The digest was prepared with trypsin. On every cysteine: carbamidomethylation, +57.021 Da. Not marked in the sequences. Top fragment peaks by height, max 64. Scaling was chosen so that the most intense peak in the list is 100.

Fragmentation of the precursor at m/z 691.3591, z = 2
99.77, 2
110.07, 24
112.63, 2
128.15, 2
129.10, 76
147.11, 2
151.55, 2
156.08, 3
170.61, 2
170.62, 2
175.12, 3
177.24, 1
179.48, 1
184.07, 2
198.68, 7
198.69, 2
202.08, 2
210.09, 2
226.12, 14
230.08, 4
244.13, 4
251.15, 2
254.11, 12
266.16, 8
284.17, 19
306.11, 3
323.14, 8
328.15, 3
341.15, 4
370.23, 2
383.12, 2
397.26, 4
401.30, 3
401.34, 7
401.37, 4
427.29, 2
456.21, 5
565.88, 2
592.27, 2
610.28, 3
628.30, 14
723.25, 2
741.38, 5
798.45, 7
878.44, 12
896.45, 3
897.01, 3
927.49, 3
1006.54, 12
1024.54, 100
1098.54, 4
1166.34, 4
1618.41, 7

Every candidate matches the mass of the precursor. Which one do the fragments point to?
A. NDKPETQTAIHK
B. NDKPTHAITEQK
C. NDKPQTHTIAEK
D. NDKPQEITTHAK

A, NDKPETQTAIHK. Ion matches (b and y): 8 for A, 4 for B, 4 for C and 4 for D.

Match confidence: very strong
Labelled peaks:
110.07	H immonium
129.10	y1-H2O
147.11	y1
202.08	a2
230.08	b2
244.13	internal-DK
251.15	internal-IH
266.16	y2-H2O
284.17	y2
328.15	internal-PET
341.15	b3-NH3
397.26	y3
456.21	internal-PETQ
628.30	internal-PETQTA
798.45	y7
927.49	y8
1006.54	y9-H2O
1024.54	y9
1098.54	b10